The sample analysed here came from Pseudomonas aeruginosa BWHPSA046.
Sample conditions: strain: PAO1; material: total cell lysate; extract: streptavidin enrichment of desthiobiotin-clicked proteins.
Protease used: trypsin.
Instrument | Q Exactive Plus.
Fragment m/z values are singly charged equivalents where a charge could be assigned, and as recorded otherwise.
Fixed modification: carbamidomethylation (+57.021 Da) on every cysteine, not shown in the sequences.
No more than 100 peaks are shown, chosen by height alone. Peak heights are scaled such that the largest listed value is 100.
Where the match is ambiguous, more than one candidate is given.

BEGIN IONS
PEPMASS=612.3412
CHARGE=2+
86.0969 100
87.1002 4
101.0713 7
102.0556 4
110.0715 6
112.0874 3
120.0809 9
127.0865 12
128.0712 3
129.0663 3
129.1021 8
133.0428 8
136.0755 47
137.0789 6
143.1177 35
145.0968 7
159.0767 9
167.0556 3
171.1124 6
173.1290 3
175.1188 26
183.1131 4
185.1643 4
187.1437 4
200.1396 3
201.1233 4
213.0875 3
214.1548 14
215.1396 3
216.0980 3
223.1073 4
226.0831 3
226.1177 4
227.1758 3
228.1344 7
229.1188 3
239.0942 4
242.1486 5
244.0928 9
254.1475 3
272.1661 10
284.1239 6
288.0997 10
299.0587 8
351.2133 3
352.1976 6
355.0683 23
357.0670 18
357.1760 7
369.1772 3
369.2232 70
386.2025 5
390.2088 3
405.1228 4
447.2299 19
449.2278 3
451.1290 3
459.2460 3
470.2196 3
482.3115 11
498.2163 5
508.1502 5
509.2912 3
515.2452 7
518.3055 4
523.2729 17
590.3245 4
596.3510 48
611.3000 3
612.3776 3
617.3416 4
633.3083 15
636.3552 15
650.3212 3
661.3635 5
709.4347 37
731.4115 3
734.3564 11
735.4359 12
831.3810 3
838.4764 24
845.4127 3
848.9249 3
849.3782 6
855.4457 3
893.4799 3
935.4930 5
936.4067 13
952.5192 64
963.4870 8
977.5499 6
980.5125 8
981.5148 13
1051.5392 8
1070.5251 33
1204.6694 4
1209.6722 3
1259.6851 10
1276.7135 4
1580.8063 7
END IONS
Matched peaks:
m/z 86.0969: imm. L/I
m/z 369.2232: y3
m/z 596.3510: y5
m/z 709.4347: y6
m/z 143.1177: internal-GI-CO
m/z 175.1188: y1
m/z 838.4764: y7
m/z 482.3115: y4
m/z 244.0928: internal-NE
m/z 159.0767: b2
m/z 228.1344: internal-IN
m/z 515.2452: b5
m/z 357.1760: internal-INE
m/z 171.1124: internal-GI
m/z 352.1976: y3-NH3
m/z 386.2025: b4
m/z 498.2163: b5-NH3
m/z 87.1002: imm. L/I iso1
m/z 102.0556: imm. E
m/z 351.2133: y3-H2O
m/z 369.1772: b4-NH3
m/z 254.1475: b3-H2O
m/z 200.1396: internal-IN-CO
m/z 112.0874: imm. R-NH3
m/z 226.0831: internal-NE-H2O
m/z 216.0980: internal-NE-CO
Top candidate: TGINEINLPPR
ID confidence: confident, 99%
Other candidates: nothing close
Mods: none
Theoretical neutral mass: 1222.6670 Da
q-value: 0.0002
Source protein: Aspartate ammonia-lyase (aspA, Q9HTD7)
Position in protein: 309-319
Species: Pseudomonas aeruginosa
Residues the ladder does not order: T1-G2, I3-N4